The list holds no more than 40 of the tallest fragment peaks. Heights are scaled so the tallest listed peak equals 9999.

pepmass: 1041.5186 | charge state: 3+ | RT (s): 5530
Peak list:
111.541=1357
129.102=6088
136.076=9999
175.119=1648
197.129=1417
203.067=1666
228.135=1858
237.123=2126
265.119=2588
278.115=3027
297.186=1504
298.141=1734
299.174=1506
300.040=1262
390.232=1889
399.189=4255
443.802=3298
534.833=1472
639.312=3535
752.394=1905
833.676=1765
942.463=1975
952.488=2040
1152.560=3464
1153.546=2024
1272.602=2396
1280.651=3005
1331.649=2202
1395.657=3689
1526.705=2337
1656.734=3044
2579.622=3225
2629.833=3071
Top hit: DSITYYNLATVLLEMDKAEEAITYAER
Estimated confidence: 90%
Chemical formula: C138H216N32O48S | Monoisotopic mass: 3121.5165 Da | Backbone bonds with an ion: 9 of 26 | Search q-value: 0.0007 | Order not shown by the fragments: D1-S2, I3-E14, A18-E19, E20-A21, T23-E26
What each peak is: immonium Y = 136.076, y1+ = 175.119, b2+ = 203.067, internal-NL = 228.135, internal-TY-CO = 237.123, internal-TY = 265.119, internal-YN = 278.115, b3-H2O+ = 298.141, internal-NLA = 299.174, b4-H2O+ = 399.189, y5+ = 639.312, y6+ = 752.394, y8+ = 952.488, y10+ = 1152.560, y11+ = 1280.651, y12+ = 1395.657, y13+ = 1526.705

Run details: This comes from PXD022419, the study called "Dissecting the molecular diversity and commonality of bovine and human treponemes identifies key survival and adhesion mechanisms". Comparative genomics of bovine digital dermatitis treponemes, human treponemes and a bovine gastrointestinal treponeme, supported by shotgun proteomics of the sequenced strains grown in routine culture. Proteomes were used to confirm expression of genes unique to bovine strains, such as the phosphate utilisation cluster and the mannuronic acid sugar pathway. Experimental condition: material: cell pellet. Cleaved with trypsin. The instrument was Q Exactive.